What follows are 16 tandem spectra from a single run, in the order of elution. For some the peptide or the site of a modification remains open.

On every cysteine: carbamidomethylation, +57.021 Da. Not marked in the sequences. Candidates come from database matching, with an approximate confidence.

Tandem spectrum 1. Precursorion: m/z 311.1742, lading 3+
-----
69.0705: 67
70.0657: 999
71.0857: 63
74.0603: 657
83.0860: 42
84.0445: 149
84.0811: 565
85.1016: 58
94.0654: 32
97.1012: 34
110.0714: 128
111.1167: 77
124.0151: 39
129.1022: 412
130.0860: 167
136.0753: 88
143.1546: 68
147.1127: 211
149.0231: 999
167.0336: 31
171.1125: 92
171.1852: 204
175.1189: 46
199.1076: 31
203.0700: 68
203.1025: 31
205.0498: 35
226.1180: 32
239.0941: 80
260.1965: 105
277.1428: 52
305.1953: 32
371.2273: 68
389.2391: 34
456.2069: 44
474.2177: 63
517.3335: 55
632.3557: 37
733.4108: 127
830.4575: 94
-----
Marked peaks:
147.1127,y1
74.0603,y1²⁺
260.1965,y2
389.2391,y3
517.3335,y4
632.3557,y5
733.4108,y6
830.4575,y7
199.1076,b2
129.1022,y1-H2O
130.0860,y1-NH3
371.2273,y3-H2O
171.1125,a2
474.2177,internal TDKE
70.0657,Imm-P
84.0445,Imm-E-H2O
84.0811,Imm-K-NH3
Rank 1: TPTDKELK
ID confidence: 99%
Next best: none close
PTMs: none; Formula: C40H70N10O15; Neutral mass: 930.501 Da

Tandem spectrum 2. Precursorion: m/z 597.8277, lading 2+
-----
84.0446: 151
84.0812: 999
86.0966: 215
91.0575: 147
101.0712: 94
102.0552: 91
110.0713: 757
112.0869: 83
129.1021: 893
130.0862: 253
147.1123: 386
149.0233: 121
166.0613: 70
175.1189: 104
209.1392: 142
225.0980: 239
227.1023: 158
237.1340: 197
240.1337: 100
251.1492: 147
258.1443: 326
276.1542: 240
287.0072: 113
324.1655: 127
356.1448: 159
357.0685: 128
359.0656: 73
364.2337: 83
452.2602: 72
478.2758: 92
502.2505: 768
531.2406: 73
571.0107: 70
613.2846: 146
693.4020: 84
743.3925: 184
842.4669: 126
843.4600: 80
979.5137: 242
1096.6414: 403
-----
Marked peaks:
147.1123,y1
276.1542,y2
502.2505,y4
743.3925,y6
842.4669,y7
979.5137,y8
452.2602,b4
693.4020,b6
129.1021,y1-H2O
130.0862,y1-NH3
258.1443,y2-H2O
613.2846,y5-NH3
209.1392,internal HV-CO
225.0980,internal SH
227.1023,internal PE
237.1340,internal HV
324.1655,internal SHV
356.1448,internal PEE
478.2758,internal HVLQ
84.0446,Imm-E-H2O
84.0812,Imm-K-NH3
86.0966,Imm-L/I
101.0712,Imm-Q
102.0552,Imm-E
110.0713,Imm-H
Rank 1: KSHVLQPEEK
ID confidence: 99%
Next best: none close
PTMs: none; Formula: C52H87N15O17; Neutral mass: 1193.641 Da

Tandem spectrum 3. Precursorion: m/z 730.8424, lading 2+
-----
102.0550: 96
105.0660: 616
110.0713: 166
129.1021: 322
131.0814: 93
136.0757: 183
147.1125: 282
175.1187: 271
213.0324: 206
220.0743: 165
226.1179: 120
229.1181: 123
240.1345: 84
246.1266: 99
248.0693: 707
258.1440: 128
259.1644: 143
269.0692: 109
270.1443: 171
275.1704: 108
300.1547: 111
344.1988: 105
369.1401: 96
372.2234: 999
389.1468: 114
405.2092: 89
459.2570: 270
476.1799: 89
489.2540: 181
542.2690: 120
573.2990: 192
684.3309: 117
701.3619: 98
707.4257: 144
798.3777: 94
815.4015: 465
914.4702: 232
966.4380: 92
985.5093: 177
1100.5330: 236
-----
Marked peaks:
147.1125,y1
275.1704,y3
372.2234,y4
459.2570,y5
573.2990,y6
701.3619,y7
815.4015,y8
914.4702,y9
985.5093,y10
1100.5330,y11
248.0693,b2
476.1799,b4
129.1021,y1-H2O
258.1440,y3-NH3
684.3309,y7-NH3
798.3777,y8-NH3
220.0743,a2
226.1179,internal PGA
229.1181,internal LD
300.1547,internal LDA
389.1468,internal CLD
Rank 1: SCLDAVNQNSPGAK
ID confidence: 99%
Next best: none close
PTMs: only the fixed ones; Formula: C58H97N19O23S; Neutral mass: 1459.670 Da

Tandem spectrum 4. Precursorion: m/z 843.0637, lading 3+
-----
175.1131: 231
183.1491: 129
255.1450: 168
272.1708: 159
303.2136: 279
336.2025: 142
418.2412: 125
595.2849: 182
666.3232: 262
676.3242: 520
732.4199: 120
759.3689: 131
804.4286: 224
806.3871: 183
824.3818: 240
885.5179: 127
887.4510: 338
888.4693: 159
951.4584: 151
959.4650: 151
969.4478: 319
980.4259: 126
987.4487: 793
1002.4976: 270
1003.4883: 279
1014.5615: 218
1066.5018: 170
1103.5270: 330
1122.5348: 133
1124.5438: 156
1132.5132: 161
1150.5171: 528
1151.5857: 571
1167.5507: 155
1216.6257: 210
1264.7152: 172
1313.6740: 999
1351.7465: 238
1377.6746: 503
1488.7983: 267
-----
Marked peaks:
303.2136,y2
418.2412,y3
676.3242,y5
804.4286,y6
951.4584,y7
1066.5018,y8
1167.5507,y9
1377.6746,y11
595.2849,b6
666.3232,b7
824.3818,b9
987.4487,b10
1150.5171,b11
1216.6257,y10-CH4SO
1313.6740,y11-CH4SO
806.3871,b9-H2O
969.4478,b10-H2O
1132.5132,b11-H2O
959.4650,a10
Rank 1: GLTGEHAGTYYPLTDM(ox)KEEDRK
ID confidence: 99%
Next best: none close
PTMs: oxidation on M16; Formula: C108H167N29O39S; Neutral mass: 2526.169 Da

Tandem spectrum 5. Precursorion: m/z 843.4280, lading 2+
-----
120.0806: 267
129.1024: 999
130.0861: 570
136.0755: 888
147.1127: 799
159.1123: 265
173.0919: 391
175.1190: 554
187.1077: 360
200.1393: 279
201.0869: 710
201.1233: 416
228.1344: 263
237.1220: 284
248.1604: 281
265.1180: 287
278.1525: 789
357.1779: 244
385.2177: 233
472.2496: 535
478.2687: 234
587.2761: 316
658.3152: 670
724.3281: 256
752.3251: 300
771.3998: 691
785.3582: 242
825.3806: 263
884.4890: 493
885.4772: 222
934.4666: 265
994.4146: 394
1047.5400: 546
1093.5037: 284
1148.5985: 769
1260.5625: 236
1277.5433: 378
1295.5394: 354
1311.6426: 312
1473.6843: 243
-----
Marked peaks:
147.1127,y1
248.1604,y2
385.2177,y3
472.2496,y4
587.2761,y5
658.3152,y6
771.3998,y7
884.4890,y8
1047.5400,y9
1148.5985,y10
1311.6426,y11
187.1077,b2
129.1024,y1-H2O
130.0861,y1-NH3
357.1779,b4-H2O
159.1123,a2
237.1220,internal TY-CO
265.1180,internal TY
136.0755,Imm-Y
Rank 1: VSSTYTYLLADSHTK
ID confidence: 90%
Next best: none close
PTMs: none; Formula: C75H116N18O26; Neutral mass: 1684.841 Da

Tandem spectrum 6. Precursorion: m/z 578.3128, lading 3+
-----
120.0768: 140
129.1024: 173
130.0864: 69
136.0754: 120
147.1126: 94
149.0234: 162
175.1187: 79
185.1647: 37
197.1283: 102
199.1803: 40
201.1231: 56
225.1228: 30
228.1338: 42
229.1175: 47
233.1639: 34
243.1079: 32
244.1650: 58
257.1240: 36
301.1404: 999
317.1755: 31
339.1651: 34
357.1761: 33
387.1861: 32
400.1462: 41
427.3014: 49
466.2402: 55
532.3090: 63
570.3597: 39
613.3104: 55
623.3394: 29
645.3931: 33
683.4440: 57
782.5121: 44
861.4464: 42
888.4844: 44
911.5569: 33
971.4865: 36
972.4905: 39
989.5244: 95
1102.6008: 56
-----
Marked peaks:
147.1126,y1
532.3090,y4
645.3931,y5
888.4844,y7
989.5244,y8
1102.6008,y9
129.1024,y1-H2O
130.0864,y1-NH3
387.1861,y3-NH3
972.4905,y8-NH3
225.1228,b2-NH3
339.1651,b3-NH3
466.2402,b4-H2O
613.3104,b5-H2O
357.1761,internal NEI
Rank 1: QLNQFLTNEIKQEK
ID confidence: 90%
Next best: none close
PTMs: none; Formula: C76H125N21O25; Neutral mass: 1731.917 Da

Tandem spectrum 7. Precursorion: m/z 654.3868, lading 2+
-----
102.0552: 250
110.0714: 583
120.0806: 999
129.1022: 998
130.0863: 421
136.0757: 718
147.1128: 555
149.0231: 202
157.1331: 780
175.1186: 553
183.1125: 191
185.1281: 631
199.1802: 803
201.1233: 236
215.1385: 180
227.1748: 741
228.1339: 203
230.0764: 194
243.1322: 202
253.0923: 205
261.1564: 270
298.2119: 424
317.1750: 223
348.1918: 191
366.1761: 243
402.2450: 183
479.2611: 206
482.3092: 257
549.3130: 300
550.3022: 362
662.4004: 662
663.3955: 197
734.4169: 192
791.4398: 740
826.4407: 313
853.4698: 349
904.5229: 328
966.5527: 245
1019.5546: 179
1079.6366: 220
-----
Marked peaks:
147.1128,y1
261.1564,y2
826.4407,y7
185.1281,b2
298.2119,b3
734.4169,b7
129.1022,y1-H2O
130.0863,y1-NH3
157.1331,a2
366.1761,internal LHD
479.2611,internal LHDL
110.0714,Imm-H
Rank 1: AILALHDLISNK
ID confidence: 99%
Next best: none close
PTMs: none; Formula: C59H102N16O17; Neutral mass: 1306.759 Da
Looks chimeric with: SSNDLELFVQR, 2+, precursor 654.33. Ions: y1 175.1186, y3 402.2450, y4 549.3130, y5 662.4004, y6 791.4398, y7 904.5229, y8 1019.5546

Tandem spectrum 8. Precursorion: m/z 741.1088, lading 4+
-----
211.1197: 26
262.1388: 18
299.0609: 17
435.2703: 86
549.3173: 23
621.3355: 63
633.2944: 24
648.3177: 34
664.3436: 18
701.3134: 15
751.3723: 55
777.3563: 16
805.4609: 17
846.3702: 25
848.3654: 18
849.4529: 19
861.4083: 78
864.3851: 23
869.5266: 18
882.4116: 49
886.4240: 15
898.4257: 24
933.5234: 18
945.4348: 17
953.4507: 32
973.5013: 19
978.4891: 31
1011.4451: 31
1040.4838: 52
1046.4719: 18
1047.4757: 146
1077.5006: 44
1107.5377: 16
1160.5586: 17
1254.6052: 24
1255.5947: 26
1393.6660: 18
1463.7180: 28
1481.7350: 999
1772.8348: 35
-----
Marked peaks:
262.1388,y2
1393.6660,y12
886.4240,y16²⁺
648.3177,b5
777.3563,b6
864.3851,b7
1077.5006,b9
846.3702,b7-H2O
945.4348,b8-H2O
Rank 1: VYTHFESVNIPSGHAHNFYIASLDDK
ID confidence: 90%
Next best: none close
PTMs: none; Formula: C135H193N35O41; Neutral mass: 2960.406 Da

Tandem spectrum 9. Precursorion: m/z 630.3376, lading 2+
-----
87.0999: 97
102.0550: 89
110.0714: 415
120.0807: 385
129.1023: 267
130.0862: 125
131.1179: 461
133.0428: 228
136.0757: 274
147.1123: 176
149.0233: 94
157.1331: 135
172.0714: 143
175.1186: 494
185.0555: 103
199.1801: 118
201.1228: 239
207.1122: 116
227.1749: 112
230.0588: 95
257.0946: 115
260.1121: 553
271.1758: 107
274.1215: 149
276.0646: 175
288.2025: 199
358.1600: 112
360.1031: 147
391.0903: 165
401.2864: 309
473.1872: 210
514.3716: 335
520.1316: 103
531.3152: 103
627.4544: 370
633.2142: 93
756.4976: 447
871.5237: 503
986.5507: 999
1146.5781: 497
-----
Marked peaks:
175.1186,y1
288.2025,y2
401.2864,y3
514.3716,y4
627.4544,y5
756.4976,y6
871.5237,y7
986.5507,y8
1146.5781,y9
274.1215,b2
633.2142,b5
271.1758,y2-NH3
199.1801,internal LI-CO
227.1749,internal LI
276.0646,internal CD
358.1600,internal DEL
360.1031,internal DDE
391.0903,internal CDD
473.1872,internal DDEL
520.1316,internal CDDE
102.0550,Imm-E
133.0428,Imm-C(cam)
Rank 1: ICDDELIILR
ID confidence: 99%
Next best: none close
PTMs: only the fixed ones; Formula: C54H94N14O18S; Neutral mass: 1258.661 Da

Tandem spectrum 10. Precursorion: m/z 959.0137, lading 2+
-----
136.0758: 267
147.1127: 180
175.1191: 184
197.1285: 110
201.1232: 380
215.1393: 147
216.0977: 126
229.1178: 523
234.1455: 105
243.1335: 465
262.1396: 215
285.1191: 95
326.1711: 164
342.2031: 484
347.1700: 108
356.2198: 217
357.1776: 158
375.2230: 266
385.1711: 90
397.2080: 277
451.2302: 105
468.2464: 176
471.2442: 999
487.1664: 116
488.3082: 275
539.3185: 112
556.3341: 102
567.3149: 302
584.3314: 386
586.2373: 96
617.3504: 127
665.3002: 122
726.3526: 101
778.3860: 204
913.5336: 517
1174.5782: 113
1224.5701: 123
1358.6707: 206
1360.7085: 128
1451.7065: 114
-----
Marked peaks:
147.1127,y1
234.1455,y2
913.5336,y9
216.0977,b2
285.1191,b3-H2O
385.1711,b4-NH3
586.2373,b6-H2O
Rank 1: QSSVDSTVSIPLADAVISK
ID confidence: 60%
Next best: none close
Neutral mass: 1916.013 Da

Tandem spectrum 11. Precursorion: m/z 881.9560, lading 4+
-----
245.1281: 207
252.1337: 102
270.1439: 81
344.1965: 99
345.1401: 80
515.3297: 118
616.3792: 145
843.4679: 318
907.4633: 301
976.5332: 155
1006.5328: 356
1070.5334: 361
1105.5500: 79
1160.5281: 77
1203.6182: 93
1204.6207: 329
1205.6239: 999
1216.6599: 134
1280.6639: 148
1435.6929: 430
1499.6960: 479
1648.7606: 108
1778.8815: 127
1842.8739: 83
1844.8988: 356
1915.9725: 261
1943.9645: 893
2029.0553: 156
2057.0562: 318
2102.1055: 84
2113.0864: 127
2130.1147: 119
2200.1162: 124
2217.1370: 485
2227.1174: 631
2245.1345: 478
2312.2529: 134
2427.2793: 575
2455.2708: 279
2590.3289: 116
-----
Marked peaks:
515.3297,y5
616.3792,y6
907.4633,y9
1070.5334,y10
1280.6639,y12
1844.8988,b18
1943.9645,b19
2057.0562,b20
2245.1345,b22
2455.2708,b24
843.4679,y9-CH4SO
1006.5328,y10-CH4SO
1216.6599,y12-CH4SO
2227.1174,b22-H2O
1915.9725,a19
2029.0553,a20
2217.1370,a22
2427.2793,a24
Rank 1: DGFGRPFAGGESVSQRPVVITSPIYGSM(ox)TGIIGR
ID confidence: 90%
Next best: none close
PTMs: oxidation on M28; Formula: C155H246N44O48S; Neutral mass: 3523.795 Da

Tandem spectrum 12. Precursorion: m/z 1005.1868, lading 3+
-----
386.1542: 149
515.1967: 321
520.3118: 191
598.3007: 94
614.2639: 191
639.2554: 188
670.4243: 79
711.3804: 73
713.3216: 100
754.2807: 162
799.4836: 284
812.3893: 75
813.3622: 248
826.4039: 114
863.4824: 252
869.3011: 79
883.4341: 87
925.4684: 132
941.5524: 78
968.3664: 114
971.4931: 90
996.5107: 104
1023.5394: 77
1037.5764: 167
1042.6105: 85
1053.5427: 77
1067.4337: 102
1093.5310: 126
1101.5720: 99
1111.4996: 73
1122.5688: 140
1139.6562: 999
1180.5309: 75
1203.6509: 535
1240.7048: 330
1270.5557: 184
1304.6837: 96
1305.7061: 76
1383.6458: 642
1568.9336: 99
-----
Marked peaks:
863.4824,y7
1203.6509,y11
1304.6837,y12
711.3804,b6
826.4039,b7
925.4684,b8
996.5107,b9
1053.5427,b10
1383.6458,b14
799.4836,y7-CH4SO
941.5524,y9-CH4SO
1139.6562,y11-CH4SO
1240.7048,y12-CH4SO
1122.5688,b11-H2O
713.3216,internal PYTHVD
Rank 1: IPYTHVDVAGSAGDINVTPTAAPLLM(ox)FAR
ID confidence: 90%
Next best: none close
PTMs: oxidation on M26; Formula: C135H213N35O41S; Neutral mass: 3012.539 Da

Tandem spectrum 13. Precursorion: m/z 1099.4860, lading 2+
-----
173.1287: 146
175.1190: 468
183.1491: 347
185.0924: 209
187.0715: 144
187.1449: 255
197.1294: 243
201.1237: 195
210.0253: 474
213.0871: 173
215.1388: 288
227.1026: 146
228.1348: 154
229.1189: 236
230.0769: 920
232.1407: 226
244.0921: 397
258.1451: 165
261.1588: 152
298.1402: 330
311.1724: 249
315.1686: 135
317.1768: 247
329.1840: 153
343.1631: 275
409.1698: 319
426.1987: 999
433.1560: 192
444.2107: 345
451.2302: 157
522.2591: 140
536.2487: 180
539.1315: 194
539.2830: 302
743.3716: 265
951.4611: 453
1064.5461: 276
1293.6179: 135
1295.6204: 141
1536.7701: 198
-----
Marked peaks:
536.2487,y4
951.4611,y8
1064.5461,y9
187.0715,b2
244.0921,b3
258.1451,y2-NH3
Rank 1: GEGLEEAM(ox)DWLSNTLCTQK
ID confidence: 90%
Next best: none close
PTMs: oxidation on M8; Formula: C91H144N24O35S2; Neutral mass: 2196.957 Da

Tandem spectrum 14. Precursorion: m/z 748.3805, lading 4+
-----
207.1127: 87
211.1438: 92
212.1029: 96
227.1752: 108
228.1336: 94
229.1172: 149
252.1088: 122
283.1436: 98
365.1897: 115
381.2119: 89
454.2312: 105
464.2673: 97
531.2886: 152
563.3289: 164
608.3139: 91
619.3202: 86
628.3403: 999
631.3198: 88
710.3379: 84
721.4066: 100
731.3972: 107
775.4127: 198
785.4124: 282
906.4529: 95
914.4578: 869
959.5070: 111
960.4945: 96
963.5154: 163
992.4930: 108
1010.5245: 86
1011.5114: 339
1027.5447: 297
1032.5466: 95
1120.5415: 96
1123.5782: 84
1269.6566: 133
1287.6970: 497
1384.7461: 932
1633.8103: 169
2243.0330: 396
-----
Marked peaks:
381.2119,y3
914.4578,y8
1011.5114,y9
252.1088,b2
365.1897,b3
563.3289,b5
Rank 1: HNLVVLADEVYQHNIYAPDTGFISFK
ID confidence: 90%
Next best: none close
PTMs: none; Formula: C139H204N34O40; Neutral mass: 2989.493 Da

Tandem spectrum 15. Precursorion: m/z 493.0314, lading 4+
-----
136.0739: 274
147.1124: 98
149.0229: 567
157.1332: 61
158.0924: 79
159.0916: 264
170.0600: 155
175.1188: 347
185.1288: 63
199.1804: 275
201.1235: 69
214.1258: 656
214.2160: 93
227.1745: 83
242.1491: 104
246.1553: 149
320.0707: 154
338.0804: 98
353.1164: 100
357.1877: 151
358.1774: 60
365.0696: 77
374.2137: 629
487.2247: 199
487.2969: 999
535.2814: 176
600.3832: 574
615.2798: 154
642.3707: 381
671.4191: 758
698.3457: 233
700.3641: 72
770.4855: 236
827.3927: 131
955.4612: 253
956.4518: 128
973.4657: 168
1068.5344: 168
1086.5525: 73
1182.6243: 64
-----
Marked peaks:
175.1188,y1
246.1553,y2
374.2137,y3
487.2969,y4
600.3832,y5
671.4191,y6
770.4855,y7
973.4657,b8
1086.5525,b9
158.0924,y1-NH3
357.1877,y3-NH3
535.2814,b5-H2O
698.3457,b6-H2O
827.3927,b7-H2O
955.4612,b8-H2O
1068.5344,b9-H2O
157.1332,internal AL-CO
185.1288,internal AL
199.1804,internal LL-CO
227.1745,internal LL
242.1491,internal QL
358.1774,internal PPY
615.2798,internal PPYEQ
136.0739,Imm-Y
Rank 1: ETKPPYEQLLVALLQAR
ID confidence: 99%
Next best: none close
PTMs: none; Formula: C90H149N23O26; Neutral mass: 1968.096 Da

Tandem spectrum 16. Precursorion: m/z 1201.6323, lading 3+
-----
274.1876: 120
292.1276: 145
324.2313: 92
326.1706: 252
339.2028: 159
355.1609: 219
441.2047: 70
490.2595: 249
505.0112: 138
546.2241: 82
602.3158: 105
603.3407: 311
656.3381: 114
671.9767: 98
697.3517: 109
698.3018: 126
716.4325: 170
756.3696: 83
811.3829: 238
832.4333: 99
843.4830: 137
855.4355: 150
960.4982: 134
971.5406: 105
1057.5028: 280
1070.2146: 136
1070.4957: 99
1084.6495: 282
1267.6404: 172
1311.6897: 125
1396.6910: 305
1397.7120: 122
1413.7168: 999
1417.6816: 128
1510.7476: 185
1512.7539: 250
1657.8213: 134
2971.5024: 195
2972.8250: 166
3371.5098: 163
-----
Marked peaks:
490.2595,y4
603.3407,y5
716.4325,y6
960.4982,y8
1413.7168,y12
843.4830,b7
971.5406,b8
1084.6495,b9
1396.6910,y12-NH3
339.2028,b3-H2O
326.1706,internal DPL
355.1609,internal PEQ
697.3517,internal PLQQTE
Rank 1: LKDPLLYQLPLQQTEYM(ox)VPEQVEDILNQTK
ID confidence: 90%
Next best: none close
PTMs: oxidation on M17; Formula: C162H260N38O52S; Neutral mass: 3601.875 Da

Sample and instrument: Origin (species): Schistosoma mansoni. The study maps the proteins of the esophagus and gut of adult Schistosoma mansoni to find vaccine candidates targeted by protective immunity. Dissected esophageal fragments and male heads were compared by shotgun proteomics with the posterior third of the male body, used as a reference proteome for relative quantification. The sample: material: male head; time: adult, 45 days after mouse infection; sex: male. Enzyme used for proteolysis: trypsin.